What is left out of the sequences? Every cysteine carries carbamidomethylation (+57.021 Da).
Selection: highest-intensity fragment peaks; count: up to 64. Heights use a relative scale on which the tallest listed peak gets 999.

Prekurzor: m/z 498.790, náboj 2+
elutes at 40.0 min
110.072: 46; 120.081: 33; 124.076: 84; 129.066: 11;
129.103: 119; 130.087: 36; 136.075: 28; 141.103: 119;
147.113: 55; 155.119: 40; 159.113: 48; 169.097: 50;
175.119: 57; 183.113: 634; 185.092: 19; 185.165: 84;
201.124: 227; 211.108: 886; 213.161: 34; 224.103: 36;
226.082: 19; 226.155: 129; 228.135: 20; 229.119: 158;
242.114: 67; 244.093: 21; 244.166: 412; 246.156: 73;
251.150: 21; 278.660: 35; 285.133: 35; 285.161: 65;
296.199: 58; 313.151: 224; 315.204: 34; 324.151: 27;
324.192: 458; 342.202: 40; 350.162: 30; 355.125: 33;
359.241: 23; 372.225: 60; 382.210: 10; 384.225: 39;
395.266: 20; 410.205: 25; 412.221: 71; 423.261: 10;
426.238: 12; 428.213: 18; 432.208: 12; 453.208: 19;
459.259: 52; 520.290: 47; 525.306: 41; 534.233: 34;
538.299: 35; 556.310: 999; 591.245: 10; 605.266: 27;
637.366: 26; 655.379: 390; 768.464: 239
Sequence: [+42.0106]-SVIVPSGAPK 99%
PTMs: acetylation on the N-terminus
Elemental formula: C45H77N11O14
Theoretical neutral mass: 995.5651 Da
Intensity explained: 74%
Protein match: Eukaryotic peptide chain release factor GTP-binding subunit ERF3B (GSPT2, Q8IYD1)
Measured neutral mass: 995.565 Da
Residues the ladder does not order: S1-V2
Fragment annotation: y6 556.310 | b2-H2O 211.108 | b3-H2O 324.192 | y2 244.166 | y7 655.379 | y8 768.464 | a2 201.124 | PSGA internal 313.151 | b2 229.119 | y2-H2O 226.155 | AP-CO internal 141.103 | y1-H2O 129.103 | VI-CO internal 185.165 | PSG internal 242.114 | y4 372.225 | y1 147.113 | y5 459.259 | AP internal 169.097 | b3 342.202 | PSG-H2O internal 224.103 | y1-NH3 130.087 | y6-H2O 538.299 | y6++ 278.660 | y3 315.204 | VI internal 213.161 | y7-H2O 637.366 | PSGAP internal 410.205 | PS internal 185.092 | GA internal 129.066 | b4-H2O 423.261

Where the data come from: Species: Homo sapiens. The protease used was trypsin. Acquired with HCD fragmentation.